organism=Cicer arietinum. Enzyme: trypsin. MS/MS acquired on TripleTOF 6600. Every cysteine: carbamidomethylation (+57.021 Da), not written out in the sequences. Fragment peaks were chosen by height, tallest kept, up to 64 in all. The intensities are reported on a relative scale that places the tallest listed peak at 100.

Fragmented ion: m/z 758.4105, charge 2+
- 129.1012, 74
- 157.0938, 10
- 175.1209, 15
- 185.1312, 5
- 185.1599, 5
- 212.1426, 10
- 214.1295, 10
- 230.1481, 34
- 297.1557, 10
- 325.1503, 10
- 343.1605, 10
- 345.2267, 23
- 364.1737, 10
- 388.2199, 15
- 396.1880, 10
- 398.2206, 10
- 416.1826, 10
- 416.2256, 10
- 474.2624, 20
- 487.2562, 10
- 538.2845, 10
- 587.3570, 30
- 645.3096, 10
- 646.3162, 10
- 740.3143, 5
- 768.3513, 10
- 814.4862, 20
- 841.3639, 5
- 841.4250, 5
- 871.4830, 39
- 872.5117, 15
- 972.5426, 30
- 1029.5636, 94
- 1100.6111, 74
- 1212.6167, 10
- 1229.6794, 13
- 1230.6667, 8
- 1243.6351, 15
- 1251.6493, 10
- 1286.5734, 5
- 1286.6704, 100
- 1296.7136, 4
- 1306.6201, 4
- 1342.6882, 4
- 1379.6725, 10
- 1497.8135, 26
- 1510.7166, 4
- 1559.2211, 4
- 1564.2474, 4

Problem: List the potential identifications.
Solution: TKGEAGTGNIIEAVR (99%)

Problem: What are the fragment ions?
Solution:
175.1209	y1
212.1426	b2-H2O
230.1481	b2
343.1605	b8-NH3++
345.2267	y3
474.2624	y4
487.2562	b5
587.3570	y5
645.3096	b7
814.4862	y7
871.4830	y8
972.5426	y9
1029.5636	y10
1100.6111	y11
1212.6167	y12-NH3
1286.6704	y13

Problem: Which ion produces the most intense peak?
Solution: m/z 1286.6704 is due to y13, that is, the last 13 residues (GEAGTGNIIEAVR), charge 1+.

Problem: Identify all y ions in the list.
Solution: y1, y3, y4, y5, y7, y8, y9, y10, y11 and y13.

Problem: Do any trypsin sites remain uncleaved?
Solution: It contains 1, located after K2.